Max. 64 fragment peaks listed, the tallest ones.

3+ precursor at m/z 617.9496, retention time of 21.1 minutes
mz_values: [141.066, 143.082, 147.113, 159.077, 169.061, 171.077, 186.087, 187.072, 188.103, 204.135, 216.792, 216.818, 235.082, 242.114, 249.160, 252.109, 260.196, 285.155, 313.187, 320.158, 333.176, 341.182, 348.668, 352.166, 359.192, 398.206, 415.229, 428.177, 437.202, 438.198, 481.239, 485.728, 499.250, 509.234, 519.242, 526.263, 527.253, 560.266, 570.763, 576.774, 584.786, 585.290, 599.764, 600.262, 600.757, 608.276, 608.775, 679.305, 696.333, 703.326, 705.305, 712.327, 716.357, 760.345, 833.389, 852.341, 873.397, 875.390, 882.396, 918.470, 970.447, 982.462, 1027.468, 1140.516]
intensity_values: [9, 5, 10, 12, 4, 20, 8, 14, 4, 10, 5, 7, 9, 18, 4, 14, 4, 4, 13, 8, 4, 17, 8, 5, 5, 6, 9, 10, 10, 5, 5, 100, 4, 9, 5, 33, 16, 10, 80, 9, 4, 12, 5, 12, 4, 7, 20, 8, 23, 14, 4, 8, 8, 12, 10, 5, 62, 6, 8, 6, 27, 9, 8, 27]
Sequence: GEP[Oxidation]GAVGQP[Oxidation]GPP[Oxidation]GPSGEEGK, 0.70
Identified fragments:
147.113: y1
204.135: y2
333.176: y3
519.242: y5
703.326: y7
352.166: y7++
760.345: y8
873.397: y9
437.202: y9++
970.447: y10
485.728: y10++
1027.468: y11
1140.516: y12
570.763: y12++
833.389: y18++
187.072: b2
428.177: b5
712.327: b8
882.396: b10
169.061: b2-H2O
509.234: b6-H2O
159.077: a2
143.082: internal-P[Oxidation]G-CO
171.077: internal-P[Oxidation]G
186.087: internal-GQ
242.114: internal-QP[Oxidation]
285.155: internal-VGQ
341.182: internal-P[Oxidation]GAV
398.206: internal-VGQP[Oxidation]
438.198: internal-P[Oxidation]GPP[Oxidation]G
526.263: internal-P[Oxidation]GAVGQ

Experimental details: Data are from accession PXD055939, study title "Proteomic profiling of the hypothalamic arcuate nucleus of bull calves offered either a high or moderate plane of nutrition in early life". Organism of origin: Bos taurus. Proteins were digested with trypsin. How were the spectra acquired? On Q Exactive HF, using HCD.